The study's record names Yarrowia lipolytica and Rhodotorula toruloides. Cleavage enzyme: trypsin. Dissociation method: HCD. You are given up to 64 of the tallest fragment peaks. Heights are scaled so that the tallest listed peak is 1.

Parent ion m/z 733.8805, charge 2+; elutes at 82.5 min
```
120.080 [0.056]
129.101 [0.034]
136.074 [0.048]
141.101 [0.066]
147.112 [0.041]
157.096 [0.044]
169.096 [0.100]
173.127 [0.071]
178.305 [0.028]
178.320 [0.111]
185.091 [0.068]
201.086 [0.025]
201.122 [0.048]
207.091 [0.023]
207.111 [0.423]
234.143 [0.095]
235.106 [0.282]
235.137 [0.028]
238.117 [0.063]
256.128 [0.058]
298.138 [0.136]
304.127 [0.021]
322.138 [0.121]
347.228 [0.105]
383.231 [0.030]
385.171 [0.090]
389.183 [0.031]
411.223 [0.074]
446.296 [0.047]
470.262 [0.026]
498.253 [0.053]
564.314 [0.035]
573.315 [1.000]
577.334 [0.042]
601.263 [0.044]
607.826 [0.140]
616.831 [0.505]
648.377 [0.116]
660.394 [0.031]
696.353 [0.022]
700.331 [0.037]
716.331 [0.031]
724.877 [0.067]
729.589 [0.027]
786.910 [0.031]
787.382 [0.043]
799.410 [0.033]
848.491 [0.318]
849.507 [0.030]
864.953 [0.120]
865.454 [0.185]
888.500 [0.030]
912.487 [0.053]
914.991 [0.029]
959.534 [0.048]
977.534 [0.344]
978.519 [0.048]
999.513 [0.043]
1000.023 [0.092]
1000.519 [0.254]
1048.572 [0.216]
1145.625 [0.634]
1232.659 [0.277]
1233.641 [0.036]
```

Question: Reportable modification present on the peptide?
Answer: None.

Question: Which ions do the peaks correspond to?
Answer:
immonium F 120.080
y1-H2O 129.101
internal-PA-CO 141.101
y1 147.112
internal-SP-CO 157.096
internal-PA 169.096
internal-IS-CO 173.127
internal-SP 185.091
internal-AE 201.086
internal-IS 201.122
a2 207.111
y2 234.143
b2 235.106
internal-SPA-H2O 238.117
internal-SPA 256.128
internal-PAE 298.138
b3-H2O 304.127
b3 322.138
y3 347.228
internal-SPAE 385.171
internal-SAMV 389.183
internal-PAEI 411.223
y4 446.296
internal-PAEIS 498.253
y11-H2O^2+ 564.314
y11^2+ 573.315
y5 577.334
b6-H2O 601.263
y12-H2O^2+ 607.826
y12^2+ 616.831
y6 648.377
precursor-H2O^2+ 724.877
y8 848.491
y9-H2O 959.534
y9 977.534
y10 1048.572
y11 1145.625
y12 1232.659
b12 1233.641

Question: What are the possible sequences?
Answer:
* SFSPAEISAMVLSK (firm, 99%)

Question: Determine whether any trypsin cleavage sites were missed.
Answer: Zero missed sites.

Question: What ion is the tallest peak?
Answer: The signal at m/z 573.315 is annotated y11^2+: the last 11 residues (PAEISAMVLSK), charge 2+.